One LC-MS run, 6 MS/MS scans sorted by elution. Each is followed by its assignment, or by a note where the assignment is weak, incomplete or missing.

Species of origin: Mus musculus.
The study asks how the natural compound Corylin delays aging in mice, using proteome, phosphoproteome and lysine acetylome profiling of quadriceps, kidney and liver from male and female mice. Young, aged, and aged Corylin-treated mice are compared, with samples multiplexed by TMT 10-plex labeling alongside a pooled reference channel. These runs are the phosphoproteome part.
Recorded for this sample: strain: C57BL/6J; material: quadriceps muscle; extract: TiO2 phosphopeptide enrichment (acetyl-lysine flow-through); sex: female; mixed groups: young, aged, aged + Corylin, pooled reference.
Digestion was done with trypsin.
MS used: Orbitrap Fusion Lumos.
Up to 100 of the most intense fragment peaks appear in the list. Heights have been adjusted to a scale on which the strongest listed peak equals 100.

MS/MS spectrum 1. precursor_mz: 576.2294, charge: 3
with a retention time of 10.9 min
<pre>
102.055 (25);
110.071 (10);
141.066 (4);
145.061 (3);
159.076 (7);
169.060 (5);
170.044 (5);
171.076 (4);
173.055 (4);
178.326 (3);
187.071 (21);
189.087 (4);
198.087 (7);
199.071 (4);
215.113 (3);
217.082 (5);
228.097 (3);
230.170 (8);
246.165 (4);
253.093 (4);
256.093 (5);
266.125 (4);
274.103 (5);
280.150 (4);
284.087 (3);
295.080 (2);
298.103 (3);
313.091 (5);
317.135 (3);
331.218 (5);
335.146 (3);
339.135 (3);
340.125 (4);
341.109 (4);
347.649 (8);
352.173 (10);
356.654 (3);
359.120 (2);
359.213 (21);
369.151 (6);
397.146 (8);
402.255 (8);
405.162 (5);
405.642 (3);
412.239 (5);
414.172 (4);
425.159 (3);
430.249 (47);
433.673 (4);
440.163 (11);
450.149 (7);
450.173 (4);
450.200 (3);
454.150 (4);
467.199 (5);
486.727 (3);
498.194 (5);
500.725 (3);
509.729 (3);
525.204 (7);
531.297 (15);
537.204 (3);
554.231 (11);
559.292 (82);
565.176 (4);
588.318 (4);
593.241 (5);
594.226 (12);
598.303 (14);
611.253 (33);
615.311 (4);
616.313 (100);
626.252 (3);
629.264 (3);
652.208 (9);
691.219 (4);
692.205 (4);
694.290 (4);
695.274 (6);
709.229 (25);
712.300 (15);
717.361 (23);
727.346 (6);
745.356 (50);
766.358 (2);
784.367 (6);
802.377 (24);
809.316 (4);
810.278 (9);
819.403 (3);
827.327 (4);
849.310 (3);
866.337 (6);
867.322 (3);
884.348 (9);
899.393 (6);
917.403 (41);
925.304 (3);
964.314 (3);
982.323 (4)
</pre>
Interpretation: [+229.1629]-EAEGEGNTGS[+79.9663]DHQS (75%); [+229.1629]-EAEGEGNT[+79.9663]GSDHQS (10%)
The site of the modification is ambiguous.
Protein match: Isoform 2 of Sarcalumenin (Srl, Q7TQ48-1); Species: Mus musculus
Explained peaks (first sequence): 102.06 is E immonium | 110.07 is H immonium | 141.07 is TG-18 internal | 159.08 is TG internal | 169.06 is EG-18 internal | 187.07 is EG internal | 217.08 is y2-17 | 230.17 is intact tag | 253.09 is DH internal | 266.13 is HQ internal | 331.22 is a1 | 359.21 is b1 | 402.26 is a2 | 412.24 is b2-18 | 430.25 is b2 | 454.15 is y8-18^2 | 531.30 is a3 | 559.29 is b3 | 588.32 is a4 | 598.30 is b4-18 | 616.31 is b4 | 692.21 is y6-18 | 717.36 is a5 | 727.35 is b5-18 | 745.36 is b5 | 784.37 is b6-18 | 802.38 is b6 | 827.33 is y8-98 | 884.35 is y9-98 | 899.39 is b7-17 | 925.30 is y8 | 964.31 is y9-18 | 982.32 is y9

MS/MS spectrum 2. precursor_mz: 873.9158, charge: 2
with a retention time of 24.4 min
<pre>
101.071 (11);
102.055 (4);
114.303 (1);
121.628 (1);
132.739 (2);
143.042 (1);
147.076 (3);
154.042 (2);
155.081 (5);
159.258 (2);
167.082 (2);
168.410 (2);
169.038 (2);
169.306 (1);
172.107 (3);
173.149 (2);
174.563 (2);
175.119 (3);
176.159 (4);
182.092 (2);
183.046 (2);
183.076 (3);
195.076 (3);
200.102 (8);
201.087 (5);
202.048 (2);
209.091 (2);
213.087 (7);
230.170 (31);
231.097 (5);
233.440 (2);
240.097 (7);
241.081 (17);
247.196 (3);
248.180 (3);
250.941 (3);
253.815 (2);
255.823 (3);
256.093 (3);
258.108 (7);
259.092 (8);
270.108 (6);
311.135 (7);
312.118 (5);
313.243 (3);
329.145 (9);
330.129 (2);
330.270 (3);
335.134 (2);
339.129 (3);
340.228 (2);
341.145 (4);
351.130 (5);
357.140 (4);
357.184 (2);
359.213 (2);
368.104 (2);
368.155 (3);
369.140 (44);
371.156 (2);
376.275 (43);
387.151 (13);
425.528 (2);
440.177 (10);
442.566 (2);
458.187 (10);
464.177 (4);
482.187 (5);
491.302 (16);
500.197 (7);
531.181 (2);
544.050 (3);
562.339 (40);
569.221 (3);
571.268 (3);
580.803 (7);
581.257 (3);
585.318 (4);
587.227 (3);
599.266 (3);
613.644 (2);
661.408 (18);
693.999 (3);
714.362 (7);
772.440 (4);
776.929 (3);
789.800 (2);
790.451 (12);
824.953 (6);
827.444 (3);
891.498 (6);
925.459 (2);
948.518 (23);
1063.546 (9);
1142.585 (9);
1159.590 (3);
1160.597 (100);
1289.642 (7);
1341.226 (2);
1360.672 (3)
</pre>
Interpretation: EEQAEPDGTEVADK[+229.1629] (99%)
Explained peaks: 101.07 is Q immonium | 102.06 is a1 | 172.11 is QA-28 internal | 183.08 is AE-18 internal | 200.10 is QA internal | 201.09 is AE internal | 213.09 is PD internal | 230.17 is intact tag | 231.10 is a2 | 240.10 is EQ-18 internal | 241.08 is b2-18 | 258.11 is EQ internal | 259.09 is b2 | 270.11 is PDG internal | 311.14 is EQA-18 internal | 329.15 is EQA internal | 369.14 is b3-18 | 371.16 is PDGT internal | 376.28 is y1 | 387.15 is b3 | 440.18 is b4-18 | 458.19 is b4 | 491.30 is y2 | 500.20 is PDGTE internal | 562.34 is y3 | 569.22 is b5-18 | 580.80 is y9^2 | 587.23 is b5 | 599.27 is PDGTEV internal | 661.41 is y4 | 772.44 is y5-18 | 790.45 is y5 | 891.50 is y6 | 948.52 is y7 | 1063.55 is y8 | 1142.59 is y9-18 | 1160.60 is y9 | 1289.64 is y10 | 1360.67 is y11

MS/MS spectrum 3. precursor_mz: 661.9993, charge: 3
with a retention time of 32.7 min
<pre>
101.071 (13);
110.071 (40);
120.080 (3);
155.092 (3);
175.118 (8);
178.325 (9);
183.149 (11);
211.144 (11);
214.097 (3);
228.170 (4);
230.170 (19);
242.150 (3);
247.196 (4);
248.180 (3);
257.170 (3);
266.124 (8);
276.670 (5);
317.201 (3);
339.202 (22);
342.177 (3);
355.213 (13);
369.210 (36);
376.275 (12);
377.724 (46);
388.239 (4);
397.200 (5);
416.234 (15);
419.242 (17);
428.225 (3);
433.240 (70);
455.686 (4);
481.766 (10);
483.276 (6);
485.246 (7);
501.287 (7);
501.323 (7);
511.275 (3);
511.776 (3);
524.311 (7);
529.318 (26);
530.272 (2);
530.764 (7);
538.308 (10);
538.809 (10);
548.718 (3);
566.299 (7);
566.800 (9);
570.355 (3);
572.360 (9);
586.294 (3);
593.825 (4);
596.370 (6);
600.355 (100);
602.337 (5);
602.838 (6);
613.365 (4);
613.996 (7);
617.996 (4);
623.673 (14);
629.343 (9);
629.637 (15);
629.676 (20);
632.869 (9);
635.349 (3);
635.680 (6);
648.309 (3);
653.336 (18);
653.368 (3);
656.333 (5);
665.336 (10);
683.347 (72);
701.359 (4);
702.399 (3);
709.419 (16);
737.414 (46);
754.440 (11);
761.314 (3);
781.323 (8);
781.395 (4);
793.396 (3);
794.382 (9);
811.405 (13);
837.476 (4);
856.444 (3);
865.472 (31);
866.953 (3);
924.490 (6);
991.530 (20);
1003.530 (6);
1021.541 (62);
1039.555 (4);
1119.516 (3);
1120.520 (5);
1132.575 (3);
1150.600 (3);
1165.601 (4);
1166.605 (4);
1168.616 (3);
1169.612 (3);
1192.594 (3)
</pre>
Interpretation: [+229.1629]-GEIAHQPLQPTGPSS[+79.9663]R (55%); [+229.1629]-GEIAHQPLQPTGPS[+79.9663]SR (40%)
The site of the modification is ambiguous.
Protein match: Histidine-rich calcium-binding protein (Hrc, Q9WVE4); Species: Mus musculus
Explained peaks (first sequence): 101.07 is Q immonium | 110.07 is H immonium | 175.12 is y1 | 183.15 is PL-28 internal | 211.14 is PL internal | 230.17 is intact tag | 242.15 is LQ internal | 266.12 is HQ internal | 339.20 is QPL internal | 342.18 is y7-98^2 | 369.21 is b5^2 | 388.24 is a2 | 416.23 is b2 | 428.23 is y4-98 | 433.24 is b6^2 | 481.77 is b7^2 | 485.25 is y5-98 | 501.32 is a3 | 511.28 is y10-98^2 | 511.78 is y10-98^2 iso1 | 529.32 is b3 | 538.31 is b8^2 | 538.81 is b8^2 iso1 | 572.36 is a4 | 586.29 is y6-98 | 593.83 is b9-17^2 | 600.36 is b4 | 602.34 is b9^2 | 602.84 is b9^2 iso1 | 629.34 is p-98^3 | 629.68 is p-98^3 iso1 | 683.35 is y7-98 | 709.42 is a5 | 737.41 is b5 | 781.32 is y7 | 811.41 is y8-98 | 837.48 is a6 | 856.44 is b15-98^2 | 865.47 is b6 | 924.49 is y9-98 | 1021.54 is y10-98 | 1119.52 is y10 | 1120.52 is y10 iso1

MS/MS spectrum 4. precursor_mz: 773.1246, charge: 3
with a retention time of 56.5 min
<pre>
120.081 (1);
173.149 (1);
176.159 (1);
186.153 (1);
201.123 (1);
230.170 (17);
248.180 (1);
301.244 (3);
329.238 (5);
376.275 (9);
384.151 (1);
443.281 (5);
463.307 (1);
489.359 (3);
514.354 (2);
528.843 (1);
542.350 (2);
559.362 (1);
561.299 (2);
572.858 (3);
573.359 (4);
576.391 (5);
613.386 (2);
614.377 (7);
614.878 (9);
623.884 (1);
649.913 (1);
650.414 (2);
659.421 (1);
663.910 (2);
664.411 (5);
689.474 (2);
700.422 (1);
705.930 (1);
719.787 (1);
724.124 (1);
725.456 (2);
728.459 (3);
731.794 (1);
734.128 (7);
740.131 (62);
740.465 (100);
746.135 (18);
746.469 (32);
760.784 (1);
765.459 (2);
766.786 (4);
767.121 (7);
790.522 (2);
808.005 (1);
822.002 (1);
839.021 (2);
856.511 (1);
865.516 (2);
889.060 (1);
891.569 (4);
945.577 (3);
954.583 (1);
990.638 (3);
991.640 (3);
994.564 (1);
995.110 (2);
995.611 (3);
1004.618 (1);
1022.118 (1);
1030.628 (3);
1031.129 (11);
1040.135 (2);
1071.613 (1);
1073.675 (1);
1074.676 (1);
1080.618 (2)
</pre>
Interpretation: [+229.1629]-VNVASSK[+229.1629]T[+79.9663]VTTLSIK[+229.1629] via the M+2 peak (90%); [+229.1629]-VNVASS[+79.9663]K[+229.1629]TVTTLSIK[+229.1629] via the M+2 peak (5%)
The site of the modification is ambiguous.
Protein match: Titin (Ttn, A2ASS6); Species: Mus musculus
Explained peaks (first sequence): 230.17 is intact tag | 301.24 is a1 | 329.24 is b1 | 376.28 is y1 | 443.28 is b2 | 489.36 is y2 | 514.35 is a3 | 542.35 is b3 | 559.36 is y3-17 | 572.86 is b7^2 | 573.36 is b7^2 iso1 | 576.39 is y3 | 613.39 is b4 | 614.38 is b8-98^2 | 614.88 is b8-98^2 iso1 | 663.91 is b9-98^2 | 664.41 is b9-98^2 iso1 | 689.47 is y4 | 700.42 is b5 | 766.79 is p-17^3 | 767.12 is p-17^3 iso1 | 790.52 is y5 | 891.57 is y6 | 990.64 is y7 | 991.64 is y7 iso1 | 1073.68 is y8-98 | 1074.68 is y8-98 iso1

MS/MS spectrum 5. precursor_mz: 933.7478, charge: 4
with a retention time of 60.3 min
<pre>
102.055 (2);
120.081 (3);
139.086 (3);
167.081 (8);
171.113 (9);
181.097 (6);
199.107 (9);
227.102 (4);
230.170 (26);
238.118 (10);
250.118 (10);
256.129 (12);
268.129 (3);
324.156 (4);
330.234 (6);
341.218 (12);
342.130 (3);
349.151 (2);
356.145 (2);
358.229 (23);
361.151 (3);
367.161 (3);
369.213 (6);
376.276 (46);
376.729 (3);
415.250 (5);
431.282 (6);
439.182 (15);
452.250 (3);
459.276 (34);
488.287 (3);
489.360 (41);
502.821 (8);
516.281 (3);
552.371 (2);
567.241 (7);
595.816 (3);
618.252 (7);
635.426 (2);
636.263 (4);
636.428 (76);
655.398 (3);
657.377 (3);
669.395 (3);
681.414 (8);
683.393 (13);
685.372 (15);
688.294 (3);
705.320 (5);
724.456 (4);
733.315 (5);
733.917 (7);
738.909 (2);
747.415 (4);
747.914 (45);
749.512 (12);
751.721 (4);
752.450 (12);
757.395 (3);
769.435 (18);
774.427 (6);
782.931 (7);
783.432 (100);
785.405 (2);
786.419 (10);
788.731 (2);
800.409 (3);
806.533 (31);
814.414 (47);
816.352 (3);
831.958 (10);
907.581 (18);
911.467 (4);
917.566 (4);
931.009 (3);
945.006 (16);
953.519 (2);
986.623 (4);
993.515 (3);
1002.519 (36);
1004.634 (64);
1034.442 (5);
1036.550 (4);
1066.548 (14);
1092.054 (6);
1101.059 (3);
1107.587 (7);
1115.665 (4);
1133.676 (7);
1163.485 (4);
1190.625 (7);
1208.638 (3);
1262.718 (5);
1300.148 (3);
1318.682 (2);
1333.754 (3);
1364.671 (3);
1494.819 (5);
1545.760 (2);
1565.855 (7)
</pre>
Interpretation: none found

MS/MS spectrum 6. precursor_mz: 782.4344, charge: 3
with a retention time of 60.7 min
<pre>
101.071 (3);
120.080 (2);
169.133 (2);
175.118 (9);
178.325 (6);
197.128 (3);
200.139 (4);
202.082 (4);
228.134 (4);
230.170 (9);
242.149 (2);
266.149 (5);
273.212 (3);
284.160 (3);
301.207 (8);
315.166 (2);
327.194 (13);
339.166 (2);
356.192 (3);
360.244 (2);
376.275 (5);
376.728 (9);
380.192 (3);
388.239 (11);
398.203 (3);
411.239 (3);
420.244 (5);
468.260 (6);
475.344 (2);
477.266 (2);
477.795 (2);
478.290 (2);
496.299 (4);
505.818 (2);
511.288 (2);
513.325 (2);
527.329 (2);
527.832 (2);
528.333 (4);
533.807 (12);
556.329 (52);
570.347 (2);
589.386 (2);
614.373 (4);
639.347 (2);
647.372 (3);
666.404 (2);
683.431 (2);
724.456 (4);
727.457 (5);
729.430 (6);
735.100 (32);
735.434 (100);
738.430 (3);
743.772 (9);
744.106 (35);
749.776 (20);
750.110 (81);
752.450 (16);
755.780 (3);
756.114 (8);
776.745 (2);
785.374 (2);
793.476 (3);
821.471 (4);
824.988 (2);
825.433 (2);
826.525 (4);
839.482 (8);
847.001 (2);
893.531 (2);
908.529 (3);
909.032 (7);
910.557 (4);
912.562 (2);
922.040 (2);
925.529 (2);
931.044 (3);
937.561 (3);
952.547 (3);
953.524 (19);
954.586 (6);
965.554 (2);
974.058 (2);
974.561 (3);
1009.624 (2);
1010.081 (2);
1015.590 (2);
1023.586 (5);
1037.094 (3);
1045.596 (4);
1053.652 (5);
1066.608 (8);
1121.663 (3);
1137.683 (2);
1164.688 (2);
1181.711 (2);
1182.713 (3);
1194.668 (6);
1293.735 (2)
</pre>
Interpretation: [+229.1629]-ASPAPVSNLQVQVLTS[+79.9663]LRR (90%); [+229.1629]-ASPAPVSNLQVQVLT[+79.9663]SLRR (10%)
The site of the modification is ambiguous.
Explained peaks (first sequence): 101.07 is Q immonium | 175.12 is y1 | 230.17 is intact tag | 266.15 is PAP internal | 273.21 is a1 | 284.16 is PVS internal | 301.21 is b1 | 315.17 is SNL internal | 356.19 is NLQ internal | 360.24 is a2 | 388.24 is b2 | 398.20 is PVSN internal | 477.80 is y8-98^2 | 511.29 is PVSNL internal | 513.33 is y4-98 | 527.33 is y9-98^2 | 527.83 is y9-98^2 iso1 | 528.33 is a4 | 556.33 is b4 | 614.37 is y5-98 | 639.35 is PVSNLQ internal | 724.46 is a6 | 727.46 is y6-98 | 749.78 is p-98^3 | 752.45 is b6 | 821.47 is b7-18 | 825.43 is y6 | 826.53 is y7-98 | 839.48 is b7 | 925.53 is a8 | 953.52 is b8 | 954.59 is y8-98 | 974.06 is y18-98^2 | 974.56 is y18-98^2 iso1 | 1037.09 is b18-98^2 | 1053.65 is y9-98 | 1066.61 is b9 | 1181.71 is y10-98 | 1182.71 is y10-98 iso1 | 1194.67 is b10 | 1293.74 is b11